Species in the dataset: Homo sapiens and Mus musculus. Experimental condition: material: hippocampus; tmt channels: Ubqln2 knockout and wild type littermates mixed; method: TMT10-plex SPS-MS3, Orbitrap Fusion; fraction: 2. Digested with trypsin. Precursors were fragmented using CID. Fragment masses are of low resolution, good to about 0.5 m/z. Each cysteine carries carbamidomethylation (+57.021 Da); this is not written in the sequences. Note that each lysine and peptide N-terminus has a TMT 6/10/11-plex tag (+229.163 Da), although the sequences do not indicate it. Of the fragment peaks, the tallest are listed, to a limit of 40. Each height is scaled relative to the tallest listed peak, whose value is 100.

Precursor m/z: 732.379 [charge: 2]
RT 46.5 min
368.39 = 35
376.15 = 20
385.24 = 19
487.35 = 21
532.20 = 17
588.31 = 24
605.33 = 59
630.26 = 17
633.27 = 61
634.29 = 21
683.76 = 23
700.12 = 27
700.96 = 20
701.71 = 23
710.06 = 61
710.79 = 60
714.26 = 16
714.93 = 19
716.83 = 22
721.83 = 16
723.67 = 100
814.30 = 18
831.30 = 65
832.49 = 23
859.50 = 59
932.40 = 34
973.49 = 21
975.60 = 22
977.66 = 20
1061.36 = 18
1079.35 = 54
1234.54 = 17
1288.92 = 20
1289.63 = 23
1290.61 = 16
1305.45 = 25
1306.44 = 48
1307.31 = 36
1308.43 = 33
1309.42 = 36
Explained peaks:
385.24	y3 +PLR
532.20	y4 +F
633.27	y5 +T
859.50	y7 +PE
973.49	y8 +N
487.35	y8(2+)
605.33	b3 +TCN
831.30	b5 +PE
932.40	b6 +T
1079.35	b7 +F
1289.63	b9 +PL
588.31	b3-NH3
814.30	b5-NH3
1061.36	b7-H2O
723.67	p-H2O(2+)
634.29	y5 iso1
832.49	b5 iso1
1290.61	b9 iso1
Proposed peptide: TCNPETFPLR
Conf.: very high
Modified residues: only the fixed ones
Formula: C61[13C]4H103N16[15N]O19S
Explained intensity: 52%
Bonds covered: 6 of 9
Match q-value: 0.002
Protein: Choline transporter-like protein 2 (Slc44a2, Q8BY89)
Residues: 407-416
Observed mass: 1462.743 Da
Stretches of unproven order: T1-C2, P4-E5, P8-L9